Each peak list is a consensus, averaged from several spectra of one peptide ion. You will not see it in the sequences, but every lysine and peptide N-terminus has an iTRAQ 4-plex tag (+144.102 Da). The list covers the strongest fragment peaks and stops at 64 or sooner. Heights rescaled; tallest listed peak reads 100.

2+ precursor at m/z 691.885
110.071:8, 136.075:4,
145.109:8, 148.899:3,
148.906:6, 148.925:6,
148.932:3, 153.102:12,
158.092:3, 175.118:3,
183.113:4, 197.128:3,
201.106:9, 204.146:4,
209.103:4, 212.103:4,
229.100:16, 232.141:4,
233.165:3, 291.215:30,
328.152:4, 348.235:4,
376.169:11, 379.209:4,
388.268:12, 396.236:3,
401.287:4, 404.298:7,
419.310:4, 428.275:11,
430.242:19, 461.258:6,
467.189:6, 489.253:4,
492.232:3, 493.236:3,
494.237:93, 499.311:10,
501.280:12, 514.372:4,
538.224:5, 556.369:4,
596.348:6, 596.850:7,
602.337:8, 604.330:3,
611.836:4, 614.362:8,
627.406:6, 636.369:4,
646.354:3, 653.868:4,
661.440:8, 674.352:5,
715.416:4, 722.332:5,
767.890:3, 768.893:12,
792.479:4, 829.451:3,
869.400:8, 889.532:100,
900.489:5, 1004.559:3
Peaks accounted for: tag ion 145.109, y1-NH3 158.092, y1 175.118, internal-PM-CO 201.106, a1 204.146, internal-PM 229.100, b1 232.141, internal-PMF 376.169, b2 379.209, y3 401.287, internal-PMFI 489.253, b3 494.237, y4 514.372, internal-PMFII 602.337, y5 661.440, internal-PMFIII 715.416, b5 722.332, y6 792.479, b6 869.400, y7 889.532, y8 1004.559
First choice: SFDPMFIIIR
Assignment confidence: 99%
Could also be: none close
Mods: only the fixed ones; Molecular formula: C63[13C]3H103N14[15N]O15S; Share of listed intensity explained: 53%; Bonds covered: 8 of 9; Order not fixed by the main ion series: none

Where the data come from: The sample was sourced from Plasmodium falciparum. The fragments were produced by HCD.